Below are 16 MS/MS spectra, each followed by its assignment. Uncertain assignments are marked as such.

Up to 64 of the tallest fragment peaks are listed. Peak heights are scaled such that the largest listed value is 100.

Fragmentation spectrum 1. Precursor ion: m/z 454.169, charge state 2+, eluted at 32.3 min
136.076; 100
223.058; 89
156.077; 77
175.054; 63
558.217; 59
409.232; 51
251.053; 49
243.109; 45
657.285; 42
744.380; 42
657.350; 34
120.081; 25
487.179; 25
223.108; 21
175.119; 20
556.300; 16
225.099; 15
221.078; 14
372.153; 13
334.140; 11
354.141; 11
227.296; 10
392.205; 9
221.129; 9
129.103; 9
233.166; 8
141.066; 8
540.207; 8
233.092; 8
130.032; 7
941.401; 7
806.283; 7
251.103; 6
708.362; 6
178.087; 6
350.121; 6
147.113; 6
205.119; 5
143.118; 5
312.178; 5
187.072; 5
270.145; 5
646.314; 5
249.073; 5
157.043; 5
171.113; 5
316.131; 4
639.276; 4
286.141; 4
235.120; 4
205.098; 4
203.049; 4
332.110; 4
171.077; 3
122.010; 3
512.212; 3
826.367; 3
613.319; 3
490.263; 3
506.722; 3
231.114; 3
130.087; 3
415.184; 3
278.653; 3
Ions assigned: 156.077 is y1, 243.109 is y2, 372.153 is y3, 487.179 is y4, 558.217 is y5, 657.285 is y6, 806.283 is y7, 251.053 is b2, 350.121 is b3, 225.099 is y2-H2O, 354.141 is y3-H2O, 540.207 is y5-H2O, 639.276 is y6-H2O, 332.110 is b3-H2O, 223.058 is a2, 143.118 is int(VA-CO), 171.113 is int(VA), 187.072 is int(AD), 221.078 is int(C[+45.9877]V-CO), 249.073 is int(C[+45.9877]V), 286.141 is int(VAD), 415.184 is int(VADE)
Peptide call: TC[+45.9877]VADESH, high, 99%

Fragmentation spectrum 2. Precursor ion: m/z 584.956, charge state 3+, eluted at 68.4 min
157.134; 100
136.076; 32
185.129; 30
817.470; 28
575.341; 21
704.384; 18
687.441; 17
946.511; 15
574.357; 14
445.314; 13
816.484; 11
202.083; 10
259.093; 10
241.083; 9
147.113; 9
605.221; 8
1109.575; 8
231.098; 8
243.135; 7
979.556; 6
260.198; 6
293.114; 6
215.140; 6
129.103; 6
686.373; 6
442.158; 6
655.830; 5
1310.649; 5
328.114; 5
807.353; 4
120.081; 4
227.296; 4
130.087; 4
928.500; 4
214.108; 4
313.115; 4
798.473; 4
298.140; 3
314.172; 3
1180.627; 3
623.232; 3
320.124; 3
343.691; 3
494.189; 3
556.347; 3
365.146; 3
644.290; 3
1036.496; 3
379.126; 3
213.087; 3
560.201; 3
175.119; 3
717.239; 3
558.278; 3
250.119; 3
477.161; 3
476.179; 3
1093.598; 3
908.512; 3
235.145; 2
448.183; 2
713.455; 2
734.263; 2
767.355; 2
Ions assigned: none made
Peptide call: no reliable match

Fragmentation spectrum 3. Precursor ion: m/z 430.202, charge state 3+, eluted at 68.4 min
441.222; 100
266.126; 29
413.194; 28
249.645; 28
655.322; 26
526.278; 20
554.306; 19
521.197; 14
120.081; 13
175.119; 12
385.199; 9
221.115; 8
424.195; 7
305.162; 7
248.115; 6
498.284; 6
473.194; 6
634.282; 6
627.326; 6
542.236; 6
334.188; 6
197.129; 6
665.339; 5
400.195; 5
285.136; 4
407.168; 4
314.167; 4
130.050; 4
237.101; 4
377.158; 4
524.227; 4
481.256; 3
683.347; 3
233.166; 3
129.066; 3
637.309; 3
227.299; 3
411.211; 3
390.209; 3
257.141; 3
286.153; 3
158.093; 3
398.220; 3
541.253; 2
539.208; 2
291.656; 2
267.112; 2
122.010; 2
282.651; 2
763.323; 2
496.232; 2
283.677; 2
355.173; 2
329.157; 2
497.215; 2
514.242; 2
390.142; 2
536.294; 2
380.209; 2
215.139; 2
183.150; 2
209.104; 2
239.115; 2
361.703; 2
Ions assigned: none made
Peptide call: not identified

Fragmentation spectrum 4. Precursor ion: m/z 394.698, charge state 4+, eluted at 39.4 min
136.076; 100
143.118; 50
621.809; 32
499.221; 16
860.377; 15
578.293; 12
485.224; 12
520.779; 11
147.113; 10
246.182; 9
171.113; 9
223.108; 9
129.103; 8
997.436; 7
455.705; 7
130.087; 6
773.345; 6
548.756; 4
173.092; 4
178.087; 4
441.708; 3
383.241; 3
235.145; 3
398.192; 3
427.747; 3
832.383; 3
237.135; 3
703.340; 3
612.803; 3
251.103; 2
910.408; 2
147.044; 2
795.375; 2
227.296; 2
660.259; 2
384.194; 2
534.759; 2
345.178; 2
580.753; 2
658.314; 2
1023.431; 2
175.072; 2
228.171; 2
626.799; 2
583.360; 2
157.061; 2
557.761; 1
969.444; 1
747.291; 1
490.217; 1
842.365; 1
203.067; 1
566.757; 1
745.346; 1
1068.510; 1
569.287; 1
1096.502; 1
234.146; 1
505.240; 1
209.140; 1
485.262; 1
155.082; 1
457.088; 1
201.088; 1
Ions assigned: 147.113 is y1, 246.182 is y2, 383.241 is y3, 583.360 is y5, 427.747 is y7^2+, 485.262 is y8^2+, 520.779 is y9^2+, 578.293 is y10^2+, 621.809 is y11^2+, 703.340 is y12^2+, 171.113 is b2, 129.103 is y1-H2O, 130.087 is y1-NH3, 228.171 is y2-H2O, 569.287 is y10-H2O^2+, 612.803 is y11-H2O^2+, 143.118 is a2, 175.072 is int(SD-CO), 203.067 is int(SD), 209.140 is int(HV-CO), 223.108 is int(YS-CO), 237.135 is int(HV), 251.103 is int(YS), 136.076 is immonium Y
Peptide call: AVYSDADRDSLHVK, high, 99%

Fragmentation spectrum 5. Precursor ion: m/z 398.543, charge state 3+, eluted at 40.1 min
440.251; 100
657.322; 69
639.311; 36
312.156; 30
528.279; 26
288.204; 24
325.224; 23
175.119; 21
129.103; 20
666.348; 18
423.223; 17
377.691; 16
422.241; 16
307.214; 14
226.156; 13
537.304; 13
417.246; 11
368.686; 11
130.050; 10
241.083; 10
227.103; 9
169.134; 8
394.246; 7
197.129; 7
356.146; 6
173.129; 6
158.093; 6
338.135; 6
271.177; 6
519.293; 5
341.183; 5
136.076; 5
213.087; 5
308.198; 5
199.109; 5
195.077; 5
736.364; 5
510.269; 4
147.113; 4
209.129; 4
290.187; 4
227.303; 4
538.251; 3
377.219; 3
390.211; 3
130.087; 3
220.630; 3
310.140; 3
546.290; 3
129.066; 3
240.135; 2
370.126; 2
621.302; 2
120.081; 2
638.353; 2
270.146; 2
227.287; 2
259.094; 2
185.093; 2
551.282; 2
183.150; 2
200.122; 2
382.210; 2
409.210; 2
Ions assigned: 175.119 is y1, 288.204 is y2, 200.122 is y3^2+, 528.279 is y4, 657.322 is y5, 377.691 is y6^2+, 226.156 is b2, 325.224 is b3, 440.251 is b4, 220.630 is b4^2+, 537.304 is b5, 666.348 is b6, 158.093 is y1-NH3, 271.177 is y2-NH3, 382.210 is y3-NH3, 510.269 is y4-H2O, 639.311 is y5-H2O, 736.364 is y6-H2O, 368.686 is y6-H2O^2+, 209.129 is b2-NH3, 307.214 is b3-H2O, 308.198 is b3-NH3, 422.241 is b4-H2O, 423.223 is b4-NH3, 519.293 is b5-H2O, 638.353 is a6, 169.134 is int(PV-CO), 185.093 is int(DP-CO), 197.129 is int(PV), 199.109 is int(PE-CO), 213.087 is int(DP), 227.103 is int(PE), 241.083 is int(EE[-18.0106]), 259.094 is int(EE), 312.156 is int(PVD), 338.135 is int(PEE-H2O), 356.146 is int(PEE), 370.126 is int(EEE[-18.0106]), 409.210 is int(PVDP), 538.251 is int(PVDPE)
Peptide call: KPVDPEEE[-18.0106]LR, low, 45% / KPVDPEE[-18.0106]ELR, low, 40%

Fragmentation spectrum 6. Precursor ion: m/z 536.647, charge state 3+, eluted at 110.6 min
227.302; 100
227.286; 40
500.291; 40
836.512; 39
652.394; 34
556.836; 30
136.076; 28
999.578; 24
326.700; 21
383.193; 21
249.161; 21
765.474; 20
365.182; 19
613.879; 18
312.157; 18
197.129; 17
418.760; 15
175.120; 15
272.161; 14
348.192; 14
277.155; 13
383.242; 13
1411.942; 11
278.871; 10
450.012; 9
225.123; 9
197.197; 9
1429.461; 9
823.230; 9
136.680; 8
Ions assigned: 175.120 is y1, 652.394 is y5, 326.700 is y5^2+, 765.474 is y6, 383.242 is y6^2+, 836.512 is y7, 418.760 is y7^2+, 999.578 is y8, 500.291 is y8^2+, 556.836 is y9^2+, 225.123 is b2, 312.157 is b3, 383.193 is b4, 365.182 is b4-H2O, 197.129 is a2, 249.161 is int(LY-CO), 272.161 is int(LSA), 277.155 is int(LY), 348.192 is int(LYA), 136.076 is immonium Y
Peptide call: [-18.0106]-ELSALLYALHLNLR, medium, 75%

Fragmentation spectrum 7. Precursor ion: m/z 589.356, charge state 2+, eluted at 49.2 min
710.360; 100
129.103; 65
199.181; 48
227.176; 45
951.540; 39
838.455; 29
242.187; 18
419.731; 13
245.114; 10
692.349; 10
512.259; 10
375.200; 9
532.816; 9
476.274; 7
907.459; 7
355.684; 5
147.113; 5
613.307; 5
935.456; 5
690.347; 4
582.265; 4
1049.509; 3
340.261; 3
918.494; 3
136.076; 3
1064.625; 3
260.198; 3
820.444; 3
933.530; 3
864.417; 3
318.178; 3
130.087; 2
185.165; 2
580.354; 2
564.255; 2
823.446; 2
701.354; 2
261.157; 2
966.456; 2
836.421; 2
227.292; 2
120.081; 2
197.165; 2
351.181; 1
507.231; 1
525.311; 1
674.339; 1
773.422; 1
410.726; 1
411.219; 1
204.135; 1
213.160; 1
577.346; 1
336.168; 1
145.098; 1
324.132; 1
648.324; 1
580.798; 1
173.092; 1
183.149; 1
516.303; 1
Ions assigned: 147.113 is y1, 204.135 is y2, 261.157 is y3, 318.178 is y4, 375.200 is y5, 512.259 is y6, 613.307 is y7, 710.360 is y8, 355.684 is y8^2+, 838.455 is y9, 419.731 is y9^2+, 951.540 is y10, 476.274 is y10^2+, 1064.625 is y11, 532.816 is y11^2+, 227.176 is b2, 340.261 is b3, 516.303 is b11^2+, 129.103 is y1-H2O, 130.087 is y1-NH3, 692.349 is y8-H2O, 820.444 is y9-H2O, 410.726 is y9-H2O^2+, 411.219 is y9-NH3^2+, 933.530 is y10-H2O, 199.181 is a2, 580.354 is prec-H2O^2+, 242.187 is int(IK), 336.168 is int(PTH), 507.231 is int(PTHGGG)
Peptide call: IIIKPTHGGGGK, high, 99%

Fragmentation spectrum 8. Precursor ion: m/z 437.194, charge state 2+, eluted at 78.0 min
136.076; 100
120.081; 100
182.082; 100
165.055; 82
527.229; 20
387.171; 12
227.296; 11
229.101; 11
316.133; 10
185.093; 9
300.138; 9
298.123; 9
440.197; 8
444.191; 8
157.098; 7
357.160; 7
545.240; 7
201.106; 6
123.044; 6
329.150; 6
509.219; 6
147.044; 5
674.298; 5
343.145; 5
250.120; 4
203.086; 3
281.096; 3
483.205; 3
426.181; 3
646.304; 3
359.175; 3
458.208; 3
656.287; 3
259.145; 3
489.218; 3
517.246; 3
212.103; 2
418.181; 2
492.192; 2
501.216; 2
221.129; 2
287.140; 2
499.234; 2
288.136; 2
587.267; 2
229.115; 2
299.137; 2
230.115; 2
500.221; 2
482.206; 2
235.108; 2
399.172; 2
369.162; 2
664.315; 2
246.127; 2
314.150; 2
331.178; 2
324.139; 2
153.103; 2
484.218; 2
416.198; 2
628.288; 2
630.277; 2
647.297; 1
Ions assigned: 182.082 is y1, 329.150 is y2, 185.093 is b2, 316.133 is b3, 387.171 is b4, 444.191 is b5, 545.240 is b6, 298.123 is b3-H2O, 369.162 is b4-H2O, 426.181 is b5-H2O, 527.229 is b6-H2O, 674.298 is b7-H2O, 157.098 is a2, 288.136 is a3, 359.175 is a4, 416.198 is a5, 517.246 is a6, 201.106 is int(PM-CO), 203.086 is int(MA), 212.103 is int(AGT-H2O), 229.101 is int(PM), 230.115 is int(AGT), 300.138 is int(PMA), 357.160 is int(PMAG), 458.208 is int(PMAGT), 120.081 is immonium F, 136.076 is immonium Y
Peptide call: SPMAGTFY, high, 99%

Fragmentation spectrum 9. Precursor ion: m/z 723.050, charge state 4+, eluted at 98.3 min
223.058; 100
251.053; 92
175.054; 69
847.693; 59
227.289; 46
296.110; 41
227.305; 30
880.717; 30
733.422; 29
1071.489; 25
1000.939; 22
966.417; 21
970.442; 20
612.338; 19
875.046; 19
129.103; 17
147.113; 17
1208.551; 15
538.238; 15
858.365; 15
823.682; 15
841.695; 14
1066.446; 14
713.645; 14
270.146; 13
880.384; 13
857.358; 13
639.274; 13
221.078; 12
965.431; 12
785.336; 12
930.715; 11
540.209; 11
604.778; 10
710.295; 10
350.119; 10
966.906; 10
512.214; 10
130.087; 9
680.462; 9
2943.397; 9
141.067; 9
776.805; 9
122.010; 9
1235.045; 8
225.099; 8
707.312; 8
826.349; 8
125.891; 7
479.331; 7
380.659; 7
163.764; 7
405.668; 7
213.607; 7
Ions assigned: 147.113 is y1, 296.110 is y2, 538.238 is y4, 710.295 is y6, 857.358 is y7, 970.442 is y8, 1071.489 is y9, 1208.551 is y10, 604.778 is y10^2+, 1000.939 is y17^2+, 785.336 is y20^3+, 823.682 is y21^3+, 880.384 is y23^3+, 251.053 is b2, 350.119 is b3, 129.103 is y1-H2O, 130.087 is y1-NH3, 223.058 is a2, 225.099 is int(SH), 880.717 is y23^3+ isotope
Peptide call: TC[+45.9877]VADESHAGC[+45.9877]EK[+58.0055]SLHTLFGDELC[+45.9877]K, medium, 70%

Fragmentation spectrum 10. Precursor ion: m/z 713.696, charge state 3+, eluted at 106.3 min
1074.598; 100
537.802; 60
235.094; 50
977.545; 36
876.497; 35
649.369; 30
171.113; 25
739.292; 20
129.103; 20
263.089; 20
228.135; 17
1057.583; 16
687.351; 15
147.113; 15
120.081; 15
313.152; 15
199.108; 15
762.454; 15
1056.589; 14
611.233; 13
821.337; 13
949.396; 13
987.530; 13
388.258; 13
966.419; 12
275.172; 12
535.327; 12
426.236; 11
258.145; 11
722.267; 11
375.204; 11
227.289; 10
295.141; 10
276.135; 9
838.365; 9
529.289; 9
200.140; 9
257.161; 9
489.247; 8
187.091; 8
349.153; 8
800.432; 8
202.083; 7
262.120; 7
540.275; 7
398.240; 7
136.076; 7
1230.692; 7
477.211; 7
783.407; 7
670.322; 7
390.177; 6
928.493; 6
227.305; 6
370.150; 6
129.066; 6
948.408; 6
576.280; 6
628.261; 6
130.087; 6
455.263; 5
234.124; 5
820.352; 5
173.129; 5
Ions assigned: 147.113 is y1, 275.172 is y2, 388.258 is y3, 535.327 is y4, 649.369 is y5, 762.454 is y6, 876.497 is y7, 977.545 is y8, 1074.598 is y9, 537.802 is y9^2+, 1230.692 is y11, 263.089 is b2, 611.233 is b5, 739.292 is b6, 838.365 is b7, 966.419 is b9, 129.103 is y1-H2O, 130.087 is y1-NH3, 257.161 is y2-H2O, 258.145 is y2-NH3, 1056.589 is y9-H2O, 529.289 is y9-NH3^2+, 722.267 is b6-NH3, 820.352 is b7-H2O, 821.337 is b7-NH3, 948.408 is b9-H2O, 949.396 is b9-NH3, 235.094 is a2, 129.066 is int(AG), 171.113 is int(VA), 199.108 is int(PT), 200.140 is int(QV-CO), 202.083 is int(SN), 228.135 is int(QV), 234.124 is int(NF-CO), 262.120 is int(NF), 276.135 is int(FQ), 295.141 is int(PTN-H2O), 313.152 is int(PTN), 349.153 is int(SNF), 375.204 is int(FQV), 390.177 is int(NFQ), 426.236 is int(PTNI), 477.211 is int(SNFQ), 489.247 is int(NFQV), 540.275 is int(PTNIN), 687.351 is int(PTNINF), 120.081 is immonium F, 1057.583 is y9-H2O isotope
Peptide call: C[+45.9877]LSNFQVAGVPTNINFLQK, high, 99%

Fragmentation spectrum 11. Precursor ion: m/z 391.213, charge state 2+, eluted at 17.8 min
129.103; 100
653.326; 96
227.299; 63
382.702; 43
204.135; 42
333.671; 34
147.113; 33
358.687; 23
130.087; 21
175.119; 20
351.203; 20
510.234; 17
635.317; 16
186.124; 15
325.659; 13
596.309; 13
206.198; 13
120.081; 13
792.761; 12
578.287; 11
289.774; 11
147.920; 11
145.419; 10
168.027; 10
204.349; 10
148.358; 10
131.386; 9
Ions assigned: 147.113 is y1, 204.135 is y2, 351.203 is y3, 596.309 is y6, 653.326 is y7, 186.124 is b2, 635.317 is b7, 129.103 is y1-H2O, 130.087 is y1-NH3, 382.702 is prec-NH3^2+, 120.081 is immonium F
Peptide call: KGTGSFGK, high, 99%

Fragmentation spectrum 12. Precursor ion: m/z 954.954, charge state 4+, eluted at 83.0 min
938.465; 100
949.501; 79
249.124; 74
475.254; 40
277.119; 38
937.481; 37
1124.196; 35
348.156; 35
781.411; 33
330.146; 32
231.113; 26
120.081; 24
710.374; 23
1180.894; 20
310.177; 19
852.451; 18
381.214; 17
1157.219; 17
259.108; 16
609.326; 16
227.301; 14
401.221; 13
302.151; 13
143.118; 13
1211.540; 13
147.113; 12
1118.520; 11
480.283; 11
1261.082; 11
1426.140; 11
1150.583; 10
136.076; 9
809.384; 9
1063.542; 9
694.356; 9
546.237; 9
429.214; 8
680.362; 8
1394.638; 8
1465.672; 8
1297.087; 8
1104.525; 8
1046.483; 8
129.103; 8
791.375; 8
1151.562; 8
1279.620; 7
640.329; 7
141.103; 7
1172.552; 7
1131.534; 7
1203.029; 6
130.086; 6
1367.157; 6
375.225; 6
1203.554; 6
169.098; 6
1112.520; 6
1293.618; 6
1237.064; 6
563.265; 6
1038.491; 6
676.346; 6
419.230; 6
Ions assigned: none made
Peptide call: unknown

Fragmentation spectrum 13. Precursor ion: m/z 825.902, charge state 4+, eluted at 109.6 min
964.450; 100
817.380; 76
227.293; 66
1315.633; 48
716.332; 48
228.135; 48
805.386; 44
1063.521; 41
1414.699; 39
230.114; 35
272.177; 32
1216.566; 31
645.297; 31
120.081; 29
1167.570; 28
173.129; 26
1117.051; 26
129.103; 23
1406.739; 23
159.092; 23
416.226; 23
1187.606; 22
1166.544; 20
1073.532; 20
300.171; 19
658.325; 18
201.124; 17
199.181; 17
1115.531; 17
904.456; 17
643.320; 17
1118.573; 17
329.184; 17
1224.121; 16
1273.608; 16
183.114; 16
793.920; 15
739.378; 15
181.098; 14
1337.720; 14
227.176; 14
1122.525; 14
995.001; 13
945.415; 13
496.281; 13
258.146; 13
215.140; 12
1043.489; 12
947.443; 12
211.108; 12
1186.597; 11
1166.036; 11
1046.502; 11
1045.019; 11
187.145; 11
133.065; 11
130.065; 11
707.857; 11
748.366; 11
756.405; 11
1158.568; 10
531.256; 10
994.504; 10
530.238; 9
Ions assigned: 496.281 is y4, 748.366 is y6, 805.386 is y7, 904.456 is y8, 1043.489 is y18^2+, 1122.525 is y20^2+, 1166.036 is y21^2+, 1216.566 is y22^2+, 228.135 is b2, 329.184 is b3, 643.320 is b5, 756.405 is b6, 129.103 is y1-H2O, 1187.606 is y11-H3PO4, 994.504 is y18-H3PO4^2+, 1045.019 is y19-H3PO4^2+, 1073.532 is y20-H3PO4^2+, 1117.051 is y21-H3PO4^2+, 1167.570 is y22-H3PO4^2+, 1224.121 is y23-H3PO4^2+, 211.108 is b2-NH3, 739.378 is b6-NH3, 530.238 is int(NTQW), 120.081 is immonium F, 159.092 is immonium W, 995.001 is y18-H3PO4^2+ isotope, 1166.544 is y21^2+ isotope
Peptide call: INTQWLLTSGTTEANAWKS[+79.9663]TLVGHDTFTK, medium, 70% / INTQWLLTSGTT[+79.9663]EANAWKSTLVGHDTFTK, very low, 10% / INTQWLLTSGTTEANAWKST[+79.9663]LVGHDTFTK, very low, 10%

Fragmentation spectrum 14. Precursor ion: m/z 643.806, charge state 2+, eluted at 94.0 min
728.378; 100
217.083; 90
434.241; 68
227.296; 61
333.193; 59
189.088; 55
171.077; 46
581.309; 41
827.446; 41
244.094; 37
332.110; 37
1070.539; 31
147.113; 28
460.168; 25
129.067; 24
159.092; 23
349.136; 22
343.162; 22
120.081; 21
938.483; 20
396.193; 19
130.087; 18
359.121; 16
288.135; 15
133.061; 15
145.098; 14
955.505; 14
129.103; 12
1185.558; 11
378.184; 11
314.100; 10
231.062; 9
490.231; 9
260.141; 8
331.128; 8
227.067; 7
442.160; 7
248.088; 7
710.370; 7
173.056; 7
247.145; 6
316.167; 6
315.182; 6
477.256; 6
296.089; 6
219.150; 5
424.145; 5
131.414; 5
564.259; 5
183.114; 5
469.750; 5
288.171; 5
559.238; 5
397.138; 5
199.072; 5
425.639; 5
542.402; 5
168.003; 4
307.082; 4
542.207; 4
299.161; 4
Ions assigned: 147.113 is y1, 333.193 is y2, 434.241 is y3, 581.309 is y4, 728.378 is y5, 827.446 is y6, 955.505 is y7, 1070.539 is y8, 1185.558 is y9, 217.083 is b2, 332.110 is b3, 460.168 is b4, 559.238 is b5, 129.103 is y1-H2O, 130.087 is y1-NH3, 315.182 is y2-H2O, 316.167 is y2-NH3, 710.370 is y5-H2O, 938.483 is y7-NH3, 199.072 is b2-H2O, 314.100 is b3-H2O, 442.160 is b4-H2O, 542.207 is b5-NH3, 189.088 is a2, 219.150 is int(VF-CO), 231.062 is int(DD), 244.094 is int(DQ), 247.145 is int(VF), 260.141 is int(TW-CO), 288.135 is int(TW), 343.162 is int(DQV), 359.121 is int(DDQ), 378.184 is int(FFT-H2O), 396.193 is int(FFT), 490.231 is int(DQVF), 120.081 is immonium F, 159.092 is immonium W
Peptide call: TDDQVFFTWK, high, 99%

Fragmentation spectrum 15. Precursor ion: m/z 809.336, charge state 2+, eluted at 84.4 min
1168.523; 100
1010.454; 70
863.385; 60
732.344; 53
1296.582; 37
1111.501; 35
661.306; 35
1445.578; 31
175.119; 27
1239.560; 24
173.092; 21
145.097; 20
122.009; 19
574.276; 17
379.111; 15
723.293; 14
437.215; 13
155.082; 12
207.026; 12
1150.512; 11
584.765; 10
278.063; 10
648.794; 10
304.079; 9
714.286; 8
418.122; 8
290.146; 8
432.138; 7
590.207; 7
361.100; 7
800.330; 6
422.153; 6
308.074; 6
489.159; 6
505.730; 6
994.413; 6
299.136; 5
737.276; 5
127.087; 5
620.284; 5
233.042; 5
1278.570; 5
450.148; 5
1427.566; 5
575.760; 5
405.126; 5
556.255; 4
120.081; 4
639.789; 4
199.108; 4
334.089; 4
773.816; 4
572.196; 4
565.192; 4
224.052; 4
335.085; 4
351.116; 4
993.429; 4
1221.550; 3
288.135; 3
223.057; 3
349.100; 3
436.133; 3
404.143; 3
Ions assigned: 175.119 is y1, 290.146 is y2, 437.215 is y3, 574.276 is y4, 661.306 is y5, 732.344 is y6, 863.385 is y7, 1010.454 is y8, 505.730 is y8^2+, 1111.501 is y9, 556.255 is y9^2+, 1168.523 is y10, 584.765 is y10^2+, 1239.560 is y11, 620.284 is y11^2+, 1296.582 is y12, 648.794 is y12^2+, 1445.578 is y13, 723.293 is y13^2+, 773.816 is y14^2+, 173.092 is b2, 379.111 is b4, 450.148 is b5, 993.429 is y8-NH3, 1150.512 is y10-H2O, 575.760 is y10-H2O^2+, 1221.550 is y11-H2O, 1278.570 is y12-H2O, 639.789 is y12-H2O^2+, 1427.566 is y13-H2O, 714.286 is y13-H2O^2+, 155.082 is b2-H2O, 304.079 is b3-H2O, 361.100 is b4-H2O, 432.138 is b5-H2O, 489.159 is b6-H2O, 590.207 is b7-H2O, 737.276 is b8-H2O, 145.097 is a2, 351.116 is a4, 422.153 is a5, 800.330 is prec-H2O^2+, 207.026 is int(C[+45.9877]G), 278.063 is int(C[+45.9877]GA), 308.074 is int(TC[+45.9877]G), 335.085 is int(C[+45.9877]GAG), 120.081 is immonium F
Peptide call: ATC[+45.9877]GAGTFMASHFDR, high, 99%

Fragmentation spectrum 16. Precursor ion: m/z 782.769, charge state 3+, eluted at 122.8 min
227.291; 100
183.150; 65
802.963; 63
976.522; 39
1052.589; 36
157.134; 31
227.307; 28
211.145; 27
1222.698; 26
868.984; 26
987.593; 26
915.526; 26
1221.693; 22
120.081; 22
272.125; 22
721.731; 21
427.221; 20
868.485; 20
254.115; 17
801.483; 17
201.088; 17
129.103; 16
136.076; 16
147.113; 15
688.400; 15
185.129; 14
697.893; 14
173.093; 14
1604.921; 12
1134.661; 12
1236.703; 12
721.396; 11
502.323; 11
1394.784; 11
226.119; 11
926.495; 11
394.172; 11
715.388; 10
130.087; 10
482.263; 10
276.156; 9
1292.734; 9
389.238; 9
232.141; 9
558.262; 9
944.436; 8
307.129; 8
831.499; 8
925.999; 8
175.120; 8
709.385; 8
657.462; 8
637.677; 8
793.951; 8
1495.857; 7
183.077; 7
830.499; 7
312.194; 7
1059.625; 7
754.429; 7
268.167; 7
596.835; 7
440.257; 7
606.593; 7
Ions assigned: 175.120 is y1, 232.141 is y2, 688.400 is y6, 801.483 is y7, 915.526 is y8, 1052.589 is y9, 1236.703 is y11, 1394.784 is y13, 697.893 is y13^2+, 754.429 is y14^2+, 1604.921 is y15, 802.963 is y15^2+, 868.485 is y16^2+, 925.999 is y17^2+, 976.522 is y18^2+, 721.396 is y20^3+, 185.129 is b2, 793.951 is y15-H2O^2+, 157.134 is a2, 268.167 is int(PLG), 312.194 is int(PLT), 427.221 is int(PLTD), 558.262 is int(PLTDM), 721.731 is y20^3+ isotope, 868.984 is y16^2+ isotope, 926.495 is y17^2+ isotope
Peptide call: ALPLTDMPLGTAIHNIEITLGR, high, 99%

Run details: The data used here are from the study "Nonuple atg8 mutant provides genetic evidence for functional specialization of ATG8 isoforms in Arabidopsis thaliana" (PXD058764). The material is from Arabidopsis thaliana. Conditions of this sample: strain: Col-0; material: seedlings, 7-day-old; extract: streptavidin pull-down of biotinylated proteins, on-bead trypsin digest. For digestion, trypsin was used. Instrument = Orbitrap Exploris 480; fragmentation = HCD.